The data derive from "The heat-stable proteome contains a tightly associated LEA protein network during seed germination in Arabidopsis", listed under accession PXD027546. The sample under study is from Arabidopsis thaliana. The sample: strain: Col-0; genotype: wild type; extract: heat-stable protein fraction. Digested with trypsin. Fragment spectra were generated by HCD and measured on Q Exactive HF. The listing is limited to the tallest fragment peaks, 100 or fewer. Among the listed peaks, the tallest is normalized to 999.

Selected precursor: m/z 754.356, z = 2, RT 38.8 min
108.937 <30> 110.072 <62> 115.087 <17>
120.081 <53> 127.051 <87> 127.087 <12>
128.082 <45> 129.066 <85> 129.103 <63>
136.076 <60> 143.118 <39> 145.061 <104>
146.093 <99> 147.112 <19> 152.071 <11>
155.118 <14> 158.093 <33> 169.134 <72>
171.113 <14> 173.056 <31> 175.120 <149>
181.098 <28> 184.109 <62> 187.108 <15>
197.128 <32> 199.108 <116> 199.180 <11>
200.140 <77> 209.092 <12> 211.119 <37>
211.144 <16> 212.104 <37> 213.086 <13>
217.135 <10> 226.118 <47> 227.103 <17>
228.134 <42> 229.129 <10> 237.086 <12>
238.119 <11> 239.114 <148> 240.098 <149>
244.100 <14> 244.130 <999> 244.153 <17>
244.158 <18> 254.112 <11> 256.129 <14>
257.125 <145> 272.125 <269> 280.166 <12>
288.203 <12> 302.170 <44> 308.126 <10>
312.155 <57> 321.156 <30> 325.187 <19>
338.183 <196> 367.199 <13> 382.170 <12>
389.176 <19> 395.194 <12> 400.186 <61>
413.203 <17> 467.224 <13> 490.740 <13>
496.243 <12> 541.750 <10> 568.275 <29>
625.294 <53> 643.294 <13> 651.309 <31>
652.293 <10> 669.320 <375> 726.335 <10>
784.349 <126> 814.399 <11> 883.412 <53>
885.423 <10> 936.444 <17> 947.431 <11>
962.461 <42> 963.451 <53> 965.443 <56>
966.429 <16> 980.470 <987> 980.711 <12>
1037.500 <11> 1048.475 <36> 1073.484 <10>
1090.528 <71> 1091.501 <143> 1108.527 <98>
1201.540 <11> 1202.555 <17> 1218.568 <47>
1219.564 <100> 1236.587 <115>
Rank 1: [+57.0215]-DVQQPVDTTEYR
Estimated confidence: likely, 80%
Other candidates: D[+57.0215]VQQPVDTTEYR (long shot, 10%)
The doubt is over which residue is modified.
Measured neutral mass: 1506.697 Da
Ions assigned (best match): immonium Y 136.076 | a(1) 145.061 | y(1)-17 158.093 | int PV-28 169.134 | b(1) 173.056 | y(1) 175.120 | int PV 197.128 | int VQ-28 200.140 | int QP 226.118 | int VQ 228.134 | int QQ-28 229.129 | a(2) 244.130 | b(2)-18 254.112 | int QQ 257.125 | b(2) 272.125 | int PVD 312.155 | y(2)-17 321.156 | int QPV 325.187 | y(2) 338.183 | b(3)-18 382.170 | b(3) 400.186 | int PVDT 413.203 | y(3) 467.224 | y(8)(2+) 490.740 | y(4) 568.275 | b(5) 625.294 | int PVDTTE 643.294 | y(5)-18 651.309 | y(5)-17 652.293 | y(5) 669.320 | y(6) 784.349 | y(7) 883.412 | y(8)-18 962.461 | y(8)-17 963.451 | y(8) 980.470 | y(9)-18 1090.528 | y(9)-17 1091.501 | y(9) 1108.527 | y(10)-18 1218.568 | y(10)-17 1219.564 | y(10) 1236.587